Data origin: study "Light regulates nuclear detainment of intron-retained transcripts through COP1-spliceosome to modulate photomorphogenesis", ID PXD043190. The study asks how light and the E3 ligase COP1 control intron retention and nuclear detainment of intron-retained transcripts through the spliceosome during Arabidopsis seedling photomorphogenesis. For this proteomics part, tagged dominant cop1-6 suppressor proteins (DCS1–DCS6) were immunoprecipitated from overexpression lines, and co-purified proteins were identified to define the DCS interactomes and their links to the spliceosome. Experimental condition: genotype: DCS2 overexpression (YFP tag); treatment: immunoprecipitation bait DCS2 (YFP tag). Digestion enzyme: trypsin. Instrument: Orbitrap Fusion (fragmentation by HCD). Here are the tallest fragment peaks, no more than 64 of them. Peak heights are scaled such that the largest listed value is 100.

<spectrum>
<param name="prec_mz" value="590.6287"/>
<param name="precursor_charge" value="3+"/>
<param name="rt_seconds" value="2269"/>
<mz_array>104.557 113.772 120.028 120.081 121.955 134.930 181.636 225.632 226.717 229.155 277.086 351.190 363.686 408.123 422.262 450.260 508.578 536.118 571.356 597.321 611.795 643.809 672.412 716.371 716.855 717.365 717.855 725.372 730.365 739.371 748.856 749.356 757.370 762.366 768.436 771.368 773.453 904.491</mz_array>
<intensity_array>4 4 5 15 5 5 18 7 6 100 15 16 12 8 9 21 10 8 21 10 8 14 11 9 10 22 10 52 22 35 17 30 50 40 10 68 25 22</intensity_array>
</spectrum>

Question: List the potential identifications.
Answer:
  RGHVFEEM[+15.9949]QRPGTPL, probability 99%

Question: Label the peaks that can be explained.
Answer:
- imm. F, 120.081
- b4^2, 225.632
- y2, 229.155
- internal EM[+15.9949], 277.086
- b3, 351.190
- b6^2, 363.686
- a4, 422.262
- b4, 450.260
- b5, 597.321
- b10^2, 643.809
- b13-H2O^2, 762.366
- y7, 768.436
- b13^2, 771.368

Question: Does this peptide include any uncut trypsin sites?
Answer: No cut occurred after R1, so the count is 1.

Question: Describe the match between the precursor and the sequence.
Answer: Since the calculated m/z is 590.6299, the error works out to -2.0 ppm.

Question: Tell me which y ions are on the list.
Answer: y2 and y7.

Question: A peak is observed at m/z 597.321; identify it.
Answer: For m/z 597.321, the assignment is b5: the first 5 residues (RGHVF), charge 1+.